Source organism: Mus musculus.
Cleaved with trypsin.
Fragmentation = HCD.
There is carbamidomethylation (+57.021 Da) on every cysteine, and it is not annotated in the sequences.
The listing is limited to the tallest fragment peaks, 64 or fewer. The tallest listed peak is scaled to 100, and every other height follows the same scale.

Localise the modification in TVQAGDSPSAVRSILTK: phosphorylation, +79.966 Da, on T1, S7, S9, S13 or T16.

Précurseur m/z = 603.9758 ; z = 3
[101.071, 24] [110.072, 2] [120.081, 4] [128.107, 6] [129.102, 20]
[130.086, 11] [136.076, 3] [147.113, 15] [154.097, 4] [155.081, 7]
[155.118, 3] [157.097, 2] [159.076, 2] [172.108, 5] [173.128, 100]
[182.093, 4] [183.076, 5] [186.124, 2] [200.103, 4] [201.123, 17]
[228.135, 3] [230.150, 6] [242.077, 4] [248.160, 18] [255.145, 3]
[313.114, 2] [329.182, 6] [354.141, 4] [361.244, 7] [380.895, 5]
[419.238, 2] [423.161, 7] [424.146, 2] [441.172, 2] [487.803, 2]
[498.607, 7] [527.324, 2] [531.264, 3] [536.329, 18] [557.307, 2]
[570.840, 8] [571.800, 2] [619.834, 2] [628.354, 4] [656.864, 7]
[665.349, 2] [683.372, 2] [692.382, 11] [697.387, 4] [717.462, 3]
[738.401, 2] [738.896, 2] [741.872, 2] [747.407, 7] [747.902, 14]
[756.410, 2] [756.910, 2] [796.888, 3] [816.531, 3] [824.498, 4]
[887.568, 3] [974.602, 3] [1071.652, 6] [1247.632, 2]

The modification is located at S7, i.e. TVQAGDS[Phospho]PSAVRSILTK. Judged by y10^2 at 536.329, y9 at 974.602 and y10 at 1071.652, the fit is to S7 and not to S9. It is S7, and not T1, that fits b2 at 201.123, b3 at 329.182 and y11^2 at 619.834. S7 accounts for y10^2 at 536.329, y6 at 717.462 and y10 at 1071.652, which S13 cannot do.

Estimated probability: 99%
Peak identities: 147.11 is y1; 248.16 is y2; 361.24 is y3; 717.46 is y6; 816.53 is y7; 887.57 is y8; 974.60 is y9; 487.80 is y9^2; 1071.65 is y10; 536.33 is y10^2; 619.83 is y11^2; 201.12 is b2; 329.18 is b3; 129.10 is y1-H2O; 130.09 is y1-NH3; 230.15 is y2-H2O; 527.32 is y10-H2O^2; 570.84 is y11-H3PO4^2; 628.35 is y12-H3PO4^2; 656.86 is y13-H3PO4^2; 692.38 is y14-H3PO4^2; 756.41 is y15-H3PO4^2; 796.89 is y15-NH3^2; 173.13 is a2; 159.08 is int(SA); 172.11 is int(QA-CO); 200.10 is int(QA); 228.14 is int(VQ); 101.07 is imm. Q; 756.91 is y15-H3PO4^2 M+1